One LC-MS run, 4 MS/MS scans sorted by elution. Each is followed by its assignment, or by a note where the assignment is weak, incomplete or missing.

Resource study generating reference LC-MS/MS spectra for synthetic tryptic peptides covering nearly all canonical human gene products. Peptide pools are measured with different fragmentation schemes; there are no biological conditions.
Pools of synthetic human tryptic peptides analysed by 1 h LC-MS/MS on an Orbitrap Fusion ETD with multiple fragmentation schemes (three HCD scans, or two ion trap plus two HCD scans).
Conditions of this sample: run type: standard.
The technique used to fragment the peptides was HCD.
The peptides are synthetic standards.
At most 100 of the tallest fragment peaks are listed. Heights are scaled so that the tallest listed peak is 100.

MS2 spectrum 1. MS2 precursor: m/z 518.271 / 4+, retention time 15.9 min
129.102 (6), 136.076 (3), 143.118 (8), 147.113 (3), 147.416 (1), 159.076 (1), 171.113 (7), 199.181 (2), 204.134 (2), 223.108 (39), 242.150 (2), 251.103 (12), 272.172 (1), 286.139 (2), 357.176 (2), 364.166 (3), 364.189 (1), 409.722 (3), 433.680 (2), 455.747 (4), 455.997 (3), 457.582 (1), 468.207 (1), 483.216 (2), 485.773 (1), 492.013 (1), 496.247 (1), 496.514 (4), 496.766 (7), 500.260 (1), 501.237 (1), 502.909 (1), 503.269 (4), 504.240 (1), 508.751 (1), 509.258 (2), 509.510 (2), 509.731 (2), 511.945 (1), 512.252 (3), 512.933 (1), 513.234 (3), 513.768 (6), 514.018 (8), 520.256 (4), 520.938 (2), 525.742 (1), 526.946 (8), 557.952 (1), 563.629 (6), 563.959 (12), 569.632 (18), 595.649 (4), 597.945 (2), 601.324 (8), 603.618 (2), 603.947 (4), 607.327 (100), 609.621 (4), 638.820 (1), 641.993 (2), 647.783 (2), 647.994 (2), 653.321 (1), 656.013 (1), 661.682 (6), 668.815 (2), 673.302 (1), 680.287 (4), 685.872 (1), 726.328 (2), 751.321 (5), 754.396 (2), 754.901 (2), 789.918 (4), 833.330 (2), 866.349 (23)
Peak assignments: 147.11 (y1+) | 685.87 (y11++) | 457.58 (y11+++) | 754.40 (y12++) | 503.27 (y12+++) | 789.92 (y13++) | 526.95 (y13+++) | 569.63 (y14+++) | 607.33 (y15+++) | 455.75 (y15++++) | 661.68 (y16+++) | 496.51 (y16++++) | 251.10 (b2+) | 364.19 (b3+) | 641.99 (b16+++) | 129.10 (y1-H2O+) | 223.11 (a2+) | 513.77 (p-H2O++++) | 514.02 (p-NH3++++) | 159.08 (TG internal) | 242.15 (LQ internal) | 136.08 (Y immonium) | 456.00 (y15++++ 13C) | 496.77 (y16++++ 13C) | 754.90 (y12++ 13C)
Best hit: SYLQAHQRVHTGERPYK (good, 90%)

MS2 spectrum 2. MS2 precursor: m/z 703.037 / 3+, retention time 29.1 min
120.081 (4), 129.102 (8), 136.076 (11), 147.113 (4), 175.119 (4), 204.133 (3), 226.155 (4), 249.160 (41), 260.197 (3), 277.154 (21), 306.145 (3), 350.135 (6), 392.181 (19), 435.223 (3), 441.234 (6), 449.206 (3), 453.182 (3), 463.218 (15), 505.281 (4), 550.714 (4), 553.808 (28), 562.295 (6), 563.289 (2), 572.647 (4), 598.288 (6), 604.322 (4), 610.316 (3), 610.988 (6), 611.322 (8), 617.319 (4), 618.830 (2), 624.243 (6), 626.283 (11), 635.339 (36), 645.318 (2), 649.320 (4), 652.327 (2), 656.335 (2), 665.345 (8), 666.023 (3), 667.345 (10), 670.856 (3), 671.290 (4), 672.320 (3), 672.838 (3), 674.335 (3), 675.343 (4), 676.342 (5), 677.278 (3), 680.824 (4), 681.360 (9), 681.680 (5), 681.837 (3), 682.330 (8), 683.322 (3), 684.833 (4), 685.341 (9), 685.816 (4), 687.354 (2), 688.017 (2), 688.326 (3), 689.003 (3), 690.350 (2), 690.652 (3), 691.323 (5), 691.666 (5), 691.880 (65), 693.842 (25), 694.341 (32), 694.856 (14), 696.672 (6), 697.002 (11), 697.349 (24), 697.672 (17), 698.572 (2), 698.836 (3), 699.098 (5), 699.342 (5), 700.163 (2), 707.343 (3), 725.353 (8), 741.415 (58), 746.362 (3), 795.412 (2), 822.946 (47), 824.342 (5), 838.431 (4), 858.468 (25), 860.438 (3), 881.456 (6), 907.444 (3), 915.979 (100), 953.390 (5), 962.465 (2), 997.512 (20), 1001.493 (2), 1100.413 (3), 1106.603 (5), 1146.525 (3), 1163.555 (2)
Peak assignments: 175.12 (y1+) | 881.46 (y7+) | 441.23 (y7++) | 505.28 (y8++) | 1106.60 (y9+) | 553.81 (y9++) | 635.34 (y10++) | 691.88 (y11++) | 741.42 (y12++) | 822.95 (y13++) | 858.47 (y14++) | 572.65 (y14+++) | 915.98 (y15++) | 610.99 (y15+++) | 997.51 (y16++) | 665.35 (y16+++) | 277.15 (b2+) | 392.18 (b3+) | 463.22 (b4+) | 626.28 (b5+) | 725.35 (b6+) | 838.43 (b7+) | 1001.49 (b8+) | 707.34 (b6-H2O+) | 249.16 (a2+) | 435.22 (a4+) | 598.29 (a5+) | 226.16 (PK internal) | 350.14 (YDA internal) | 449.21 (DAYV internal) | 136.08 (Y immonium) | 611.32 (y15+++ 13C)
Best hit: LYDAYVLYPKPHKESQR (firm, 99%)

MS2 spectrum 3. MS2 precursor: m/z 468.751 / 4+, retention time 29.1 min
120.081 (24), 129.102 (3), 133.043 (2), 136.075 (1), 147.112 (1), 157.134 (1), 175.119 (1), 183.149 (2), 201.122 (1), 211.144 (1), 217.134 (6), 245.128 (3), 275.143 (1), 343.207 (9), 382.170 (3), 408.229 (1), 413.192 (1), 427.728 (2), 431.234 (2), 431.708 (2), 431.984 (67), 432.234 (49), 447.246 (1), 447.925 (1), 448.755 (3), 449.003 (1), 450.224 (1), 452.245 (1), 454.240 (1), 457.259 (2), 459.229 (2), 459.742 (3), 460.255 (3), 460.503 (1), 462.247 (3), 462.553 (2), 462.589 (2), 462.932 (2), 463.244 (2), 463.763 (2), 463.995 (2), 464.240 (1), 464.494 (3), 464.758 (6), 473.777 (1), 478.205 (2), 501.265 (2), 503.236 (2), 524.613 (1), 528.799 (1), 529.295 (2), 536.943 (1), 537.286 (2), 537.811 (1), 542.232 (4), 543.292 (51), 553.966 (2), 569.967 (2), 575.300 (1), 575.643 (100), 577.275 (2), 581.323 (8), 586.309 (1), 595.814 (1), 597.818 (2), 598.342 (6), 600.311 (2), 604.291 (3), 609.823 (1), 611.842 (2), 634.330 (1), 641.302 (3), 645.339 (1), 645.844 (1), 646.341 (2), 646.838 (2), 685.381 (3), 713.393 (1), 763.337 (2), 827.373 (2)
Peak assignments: 175.12 (y1+) | 343.21 (y3+) | 503.24 (y4+) | 634.33 (y12++) | 543.29 (y15+++) | 575.64 (y16+++) | 431.98 (y16++++) | 245.13 (b2+) | 529.30 (b10++) | 685.38 (b13++) | 457.26 (b13+++) | 217.13 (a2+) | 464.24 (p-H2O++++) | 464.49 (p-NH3++++) | 120.08 (F immonium) | 133.04 (C(cam) immonium) | 432.23 (y16++++ 13C)
Best hit: FPGFRPAARGLAQC[Carbamidomethyl]PAR (fair, 80%)

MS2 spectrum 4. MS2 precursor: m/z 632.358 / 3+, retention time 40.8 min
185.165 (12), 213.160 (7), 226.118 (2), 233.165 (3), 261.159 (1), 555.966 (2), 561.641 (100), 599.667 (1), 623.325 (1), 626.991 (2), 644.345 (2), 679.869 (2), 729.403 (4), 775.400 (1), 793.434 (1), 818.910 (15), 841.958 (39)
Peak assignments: 623.33 (y11++) | 679.87 (y12++) | 729.40 (y13++) | 793.43 (y14++) | 841.96 (y15++) | 561.64 (y15+++) | 213.16 (b2+) | 185.17 (a2+)
Best hit: VIPQVLSNLKDQADNIK (good, 90%)